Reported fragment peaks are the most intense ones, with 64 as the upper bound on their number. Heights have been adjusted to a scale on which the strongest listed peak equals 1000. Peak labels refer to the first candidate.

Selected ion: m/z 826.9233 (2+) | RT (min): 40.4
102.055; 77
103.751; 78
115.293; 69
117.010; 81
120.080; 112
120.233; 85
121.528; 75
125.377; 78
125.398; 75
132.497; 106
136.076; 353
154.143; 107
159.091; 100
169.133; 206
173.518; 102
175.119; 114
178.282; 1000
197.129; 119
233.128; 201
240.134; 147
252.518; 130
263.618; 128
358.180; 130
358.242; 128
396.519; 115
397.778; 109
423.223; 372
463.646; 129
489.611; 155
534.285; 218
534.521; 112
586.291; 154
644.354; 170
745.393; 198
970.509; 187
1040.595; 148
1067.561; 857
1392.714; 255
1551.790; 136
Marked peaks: 102.06 -> immonium E, 136.08 -> immonium Y, 159.09 -> immonium W, 175.12 -> y_1, 233.13 -> a_2, 240.13 -> internal PAA, 358.18 -> b_3, 423.22 -> internal PPVE, 534.29 -> y_10(2+), 586.29 -> b_5, 745.39 -> y_14(2+), 970.51 -> y_9, 1067.56 -> y_10, 1392.71 -> y_13
ID: YPPVEPPAAAWGEIR
ID confidence: probable
Could also be: -
Modified residues: none
Chemical formula: C78H113N19O21
Theoretical neutral mass: 1651.8358 Da
Precursor error: -2.3 ppm
Matched intensity: 47%
Cleavages seen: 6 of 14
From protein: Polypeptide N-acetylgalactosaminyltransferase 10 (GALNT10, Q86SR1)
Residues: 450-464

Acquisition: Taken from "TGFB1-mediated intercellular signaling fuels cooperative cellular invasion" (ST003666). Biological source: Homo sapiens. Experimental condition: material: conditioned medium; strain: follower subpopulation. The digest was prepared with trypsin. Fragmentation was carried out by HCD, with Thermo Orbitrap Fusion Lumos Tribrid as the instrument.